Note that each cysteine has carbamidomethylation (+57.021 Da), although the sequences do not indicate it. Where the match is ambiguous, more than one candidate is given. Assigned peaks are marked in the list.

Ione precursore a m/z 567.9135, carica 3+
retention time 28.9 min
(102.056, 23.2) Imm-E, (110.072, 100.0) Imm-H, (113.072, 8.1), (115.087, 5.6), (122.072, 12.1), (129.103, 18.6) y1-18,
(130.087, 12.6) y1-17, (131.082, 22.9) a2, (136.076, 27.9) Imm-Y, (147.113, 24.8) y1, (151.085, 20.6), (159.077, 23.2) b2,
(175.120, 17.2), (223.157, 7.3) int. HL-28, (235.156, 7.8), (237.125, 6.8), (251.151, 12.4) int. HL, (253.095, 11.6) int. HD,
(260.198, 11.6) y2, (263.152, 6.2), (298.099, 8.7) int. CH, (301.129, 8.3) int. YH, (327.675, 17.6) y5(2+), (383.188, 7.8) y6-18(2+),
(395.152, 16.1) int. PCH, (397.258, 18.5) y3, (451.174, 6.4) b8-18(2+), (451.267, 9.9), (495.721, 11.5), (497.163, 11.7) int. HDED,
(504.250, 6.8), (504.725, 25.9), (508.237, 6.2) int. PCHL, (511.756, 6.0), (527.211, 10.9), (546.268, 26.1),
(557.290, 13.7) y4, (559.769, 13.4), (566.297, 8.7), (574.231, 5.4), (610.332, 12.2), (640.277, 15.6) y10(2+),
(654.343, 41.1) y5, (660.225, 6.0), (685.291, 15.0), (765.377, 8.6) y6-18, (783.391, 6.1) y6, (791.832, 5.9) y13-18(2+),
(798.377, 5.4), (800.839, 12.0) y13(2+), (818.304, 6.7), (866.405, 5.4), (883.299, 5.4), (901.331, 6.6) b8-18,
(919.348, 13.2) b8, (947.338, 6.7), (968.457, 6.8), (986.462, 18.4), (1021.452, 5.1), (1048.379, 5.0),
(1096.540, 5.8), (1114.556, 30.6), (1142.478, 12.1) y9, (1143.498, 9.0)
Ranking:
  TGTYHDEDEPCHLK (prob. 99%)
Modified residues: only the fixed ones | Molecular formula: C71H104N20O27S | Precursor error: +5.1 ppm | Bond coverage: 10 of 13 | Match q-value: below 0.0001 | Species: Candida albicans | Measured neutral mass: 1700.719 Da | Order not fixed by the main ion series: T3-Y4, D6-D8

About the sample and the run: Organism: Candida albicans. Sample details: material: isolated mitochondria; extract: FASP trypsin digest. Enzymatic digestion was performed using trypsin. Mass spectrometer: LTQ Orbitrap Elite. Fragmentation method: HCD.